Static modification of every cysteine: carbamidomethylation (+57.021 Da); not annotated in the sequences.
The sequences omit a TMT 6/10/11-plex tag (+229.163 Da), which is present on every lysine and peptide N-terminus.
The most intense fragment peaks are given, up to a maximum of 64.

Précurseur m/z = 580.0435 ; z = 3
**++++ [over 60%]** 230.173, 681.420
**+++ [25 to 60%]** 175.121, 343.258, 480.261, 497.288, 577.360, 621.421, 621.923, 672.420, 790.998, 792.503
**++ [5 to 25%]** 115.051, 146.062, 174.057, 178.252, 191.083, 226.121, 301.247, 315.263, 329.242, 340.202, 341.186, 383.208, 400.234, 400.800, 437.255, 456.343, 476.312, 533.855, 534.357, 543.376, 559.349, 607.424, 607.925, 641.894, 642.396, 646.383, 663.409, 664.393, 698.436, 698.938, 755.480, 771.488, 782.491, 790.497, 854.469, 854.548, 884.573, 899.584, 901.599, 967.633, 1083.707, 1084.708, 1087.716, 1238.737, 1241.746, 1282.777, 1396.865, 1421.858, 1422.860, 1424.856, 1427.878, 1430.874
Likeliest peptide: ILSEVLKPPQR (99%)
Modifications: only the fixed ones | Elemental formula: C74[13C]8H142N18[15N]2O20 | Monoisotopic mass: 1737.0918 Da | Matched intensity: 50% | From protein: Phosphate butyryltransferase (Dhaf_3543, B8FQA0) | Protein positions: 5-15 | Stretches of unproven order: P9-Q10
Assignments: {"cleaved tag": 230.173, "y4": 497.288, "b7++ 13C": 621.923, "b7++": 621.421, "y1": 175.121, "b4": 672.420, "y4-NH3": 480.261, "b1": 343.258, "y10++ 13C": 698.938, "b5": 771.488, "a1": 315.263, "y10++": 698.436, "b2": 456.343, "b6": 884.573, "y6": 967.633, "y9": 1282.777, "y5": 854.548, "b3": 543.376, "y3-NH3": 383.208, "y9++ 13C": 642.396, "y9++": 641.894, "y7++ 13C": 534.357, "y7++": 533.855, "y3": 400.234}

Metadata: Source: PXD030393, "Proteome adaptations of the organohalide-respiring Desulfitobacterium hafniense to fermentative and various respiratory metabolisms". The biological material was derived from Desulfitobacterium hafniense DCB-2. Recorded for this sample: strain: DCB-2; material: cells; extract: OFF-Gel peptide fraction; fraction: 12. Enzymatic digestion was performed using trypsin. Acquisition details: instrument Orbitrap Fusion Lumos, fragmentation HCD.